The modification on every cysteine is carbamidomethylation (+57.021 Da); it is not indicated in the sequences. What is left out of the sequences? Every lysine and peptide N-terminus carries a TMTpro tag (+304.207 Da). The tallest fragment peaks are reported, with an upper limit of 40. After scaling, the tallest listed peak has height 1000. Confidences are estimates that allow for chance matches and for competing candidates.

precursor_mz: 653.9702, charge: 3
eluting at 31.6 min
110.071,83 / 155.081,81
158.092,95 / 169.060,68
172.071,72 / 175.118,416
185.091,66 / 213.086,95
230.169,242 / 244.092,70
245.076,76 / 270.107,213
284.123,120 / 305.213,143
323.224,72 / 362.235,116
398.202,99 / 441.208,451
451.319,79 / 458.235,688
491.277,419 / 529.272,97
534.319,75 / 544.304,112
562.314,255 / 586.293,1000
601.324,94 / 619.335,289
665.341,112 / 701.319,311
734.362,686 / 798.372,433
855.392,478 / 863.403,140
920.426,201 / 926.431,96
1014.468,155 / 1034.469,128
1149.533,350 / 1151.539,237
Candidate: GEAGDEGNAGPDGAPGER, probability 99%
Modifications: only the fixed ones | Elemental formula: C72[13C]7H123N23[15N]2O33 | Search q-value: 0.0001 | Protein: Collagen alpha-1(VI) chain (Col6a1, Q04857) | Protein positions: 406-423
Ions assigned:
y1	175.118
y4	458.235
y5	529.272
y6	586.293
y7	701.319
y8	798.372
y9	855.392
y10	926.431
b1	362.235
b2	491.277
b3	562.314
b4	619.335
b5	734.362
b6	863.403
b7	920.426
b8	1034.469
y1-NH3	158.092
y4-NH3	441.208
b3-H2O	544.304
b4-H2O	601.324
a3	534.319
internal-GP	155.081
internal-GN	172.071
internal-PD-CO	185.091
internal-PD	213.086
internal-AGD	244.092
internal-DE	245.076
internal-GPD	270.107
internal-PGE	284.123
intact tag	305.213

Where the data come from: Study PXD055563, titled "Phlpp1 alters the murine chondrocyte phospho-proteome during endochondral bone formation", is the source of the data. This sample is of Mus musculus origin. Recorded for this sample: material: chondrocytes; extract: total protein (unenriched); fraction: 10. The proteins had been digested by trypsin. For these measurements the instrument was Orbitrap Fusion Lumos.